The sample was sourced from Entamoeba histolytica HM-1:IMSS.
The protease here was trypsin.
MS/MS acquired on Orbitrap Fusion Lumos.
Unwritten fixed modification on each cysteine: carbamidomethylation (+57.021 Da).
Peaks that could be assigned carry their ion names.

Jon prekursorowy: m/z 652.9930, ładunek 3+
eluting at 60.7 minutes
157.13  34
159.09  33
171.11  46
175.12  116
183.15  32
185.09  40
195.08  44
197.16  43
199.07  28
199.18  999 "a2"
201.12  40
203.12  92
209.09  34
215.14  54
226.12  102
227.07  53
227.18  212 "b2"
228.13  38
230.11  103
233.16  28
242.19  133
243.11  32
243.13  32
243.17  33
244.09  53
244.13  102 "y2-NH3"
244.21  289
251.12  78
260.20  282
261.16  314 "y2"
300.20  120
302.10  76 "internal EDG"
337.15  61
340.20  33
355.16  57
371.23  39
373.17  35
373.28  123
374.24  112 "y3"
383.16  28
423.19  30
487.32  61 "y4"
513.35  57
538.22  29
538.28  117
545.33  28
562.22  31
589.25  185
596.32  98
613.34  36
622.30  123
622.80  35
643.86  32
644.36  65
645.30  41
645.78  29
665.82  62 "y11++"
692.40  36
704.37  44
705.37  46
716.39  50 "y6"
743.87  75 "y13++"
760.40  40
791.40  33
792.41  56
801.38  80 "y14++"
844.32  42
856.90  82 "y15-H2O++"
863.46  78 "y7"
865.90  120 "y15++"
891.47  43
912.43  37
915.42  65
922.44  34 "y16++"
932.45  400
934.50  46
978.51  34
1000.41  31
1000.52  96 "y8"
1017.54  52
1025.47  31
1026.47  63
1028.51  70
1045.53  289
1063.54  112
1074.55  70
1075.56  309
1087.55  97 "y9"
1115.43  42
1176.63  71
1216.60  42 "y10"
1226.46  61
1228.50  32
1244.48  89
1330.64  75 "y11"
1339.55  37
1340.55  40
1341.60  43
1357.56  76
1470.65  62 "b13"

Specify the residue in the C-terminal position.
Lysine, symbol K.

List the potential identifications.
LIEDGVNESHFNDILNK - firm

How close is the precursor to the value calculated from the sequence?
Theoretical m/z = 652.9936, thus error = -0.9 ppm.

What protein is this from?
Ran-binding protein, putative (EHI_009630, C4LZ37), residues 1013 to 1029.

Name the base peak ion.
It is a2 at m/z 199.18: the first 2 residues (LI), charge 1+, minus CO.

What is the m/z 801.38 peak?
Peak m/z 801.38 -> y14++: the last 14 residues (DGVNESHFNDILNK), charge 2+.